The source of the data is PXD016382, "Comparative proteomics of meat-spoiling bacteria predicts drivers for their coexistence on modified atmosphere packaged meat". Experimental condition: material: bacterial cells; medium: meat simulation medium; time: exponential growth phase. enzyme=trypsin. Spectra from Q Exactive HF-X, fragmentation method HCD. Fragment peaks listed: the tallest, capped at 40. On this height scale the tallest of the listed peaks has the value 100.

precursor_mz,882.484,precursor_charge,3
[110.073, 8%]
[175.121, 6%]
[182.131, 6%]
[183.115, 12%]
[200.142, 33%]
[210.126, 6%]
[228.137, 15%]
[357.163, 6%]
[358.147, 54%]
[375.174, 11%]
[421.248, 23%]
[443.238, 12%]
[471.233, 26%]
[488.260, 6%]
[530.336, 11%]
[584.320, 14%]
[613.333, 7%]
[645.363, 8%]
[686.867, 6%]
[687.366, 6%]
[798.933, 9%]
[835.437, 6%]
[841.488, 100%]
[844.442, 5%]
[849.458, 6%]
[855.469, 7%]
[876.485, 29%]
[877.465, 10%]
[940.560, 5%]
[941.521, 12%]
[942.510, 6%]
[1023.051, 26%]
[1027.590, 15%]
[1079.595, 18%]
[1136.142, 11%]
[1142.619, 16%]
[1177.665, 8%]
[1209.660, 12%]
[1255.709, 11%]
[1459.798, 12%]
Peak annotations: 175.12 [y1 +R] | 530.34 [y4 +EIL] | 645.36 [y5 +D] | 841.49 [y7 +PV] | 421.25 [y7^2] | 940.56 [y8 +V] | 1027.59 [y9 +S] | 1142.62 [y10 +D] | 1255.71 [y11 +L] | 1459.80 [y13 +GF] | 798.93 [y14^2 +H] | 849.46 [y15^2 +T] | 941.52 [y17^2 +AL] | 1023.05 [y18^2 +Y] | 1079.60 [y19^2 +L] | 1136.14 [y20^2 +I] | 1209.66 [y21^2 +M[+15.9949]] | 228.14 [b2 +QV] | 375.17 [b3 +M[+15.9949]] | 488.26 [b4 +I] | 210.13 [b2-18] | 357.16 [b3-18] | 358.15 [b3-17] | 471.23 [b4-17] | 584.32 [b5-17] | 613.33 [b11-18^2] | 686.87 [b12-18^2] | 844.44 [b15-18^2] | 942.51 [b17-18^2] | 200.14 [a2] | 876.49 [prec-18^3] | 110.07 [immonium H] | 687.37 [b12-18^2+i]
Best match: QVM[+15.9949]ILYALTHGFLDSVPVDEILR, probability 0.99
Molecular formula: C121H193N29O35S | Backbone bonds with an ion: 16 of 22 | Taxon: Carnobacterium maltaromaticum | Measured neutral mass: 2644.430 Da | Residues the ladder does not order: Q1-V2, A7-L8, G11-F12, P17-V18, E20-L22